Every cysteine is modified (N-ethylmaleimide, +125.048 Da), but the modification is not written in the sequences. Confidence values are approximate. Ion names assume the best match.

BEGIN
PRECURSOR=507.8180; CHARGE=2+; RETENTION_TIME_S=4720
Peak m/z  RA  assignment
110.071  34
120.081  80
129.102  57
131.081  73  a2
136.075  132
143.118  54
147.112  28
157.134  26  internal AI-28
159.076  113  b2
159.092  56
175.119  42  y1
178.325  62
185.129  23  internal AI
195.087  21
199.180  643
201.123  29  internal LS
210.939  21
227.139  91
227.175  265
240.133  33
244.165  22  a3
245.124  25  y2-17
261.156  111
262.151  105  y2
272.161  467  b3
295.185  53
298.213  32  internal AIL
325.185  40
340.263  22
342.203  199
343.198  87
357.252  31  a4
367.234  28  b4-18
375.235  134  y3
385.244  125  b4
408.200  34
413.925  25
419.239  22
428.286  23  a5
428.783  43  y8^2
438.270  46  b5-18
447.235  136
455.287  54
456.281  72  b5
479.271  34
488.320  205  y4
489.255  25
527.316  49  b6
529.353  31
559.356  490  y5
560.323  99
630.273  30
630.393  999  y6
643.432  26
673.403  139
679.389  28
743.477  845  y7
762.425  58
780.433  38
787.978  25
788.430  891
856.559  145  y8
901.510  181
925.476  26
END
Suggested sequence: SAILAALLSR [confident]
Modifications: none
Elemental formula: C45H83N13O13
Calculated mass: 1013.6233 Da
Precursor error: -1.9 ppm
Precursor neutral mass: 1013.621 Da
Residues the ladder does not order: S1-A2
Another precursor seems to contribute: LLDLLWNK (2+, m/z 507.80): y1 = 147.112, b2 = 227.175, y2 = 261.156, b3 = 342.203, y3 = 447.235, b4 = 455.287, y4 = 560.323, y5 = 673.403, y6 = 788.430, y7 = 901.510

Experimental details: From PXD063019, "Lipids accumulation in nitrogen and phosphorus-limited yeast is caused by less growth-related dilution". The study covers Yarrowia lipolytica and Rhodotorula toruloides. Experimental condition: strain: IFO0880; material: cells; method: label-free data-dependent acquisition, Orbitrap Fusion Lumos. Protease for the digest: trypsin. Spectra were acquired by HCD fragmentation.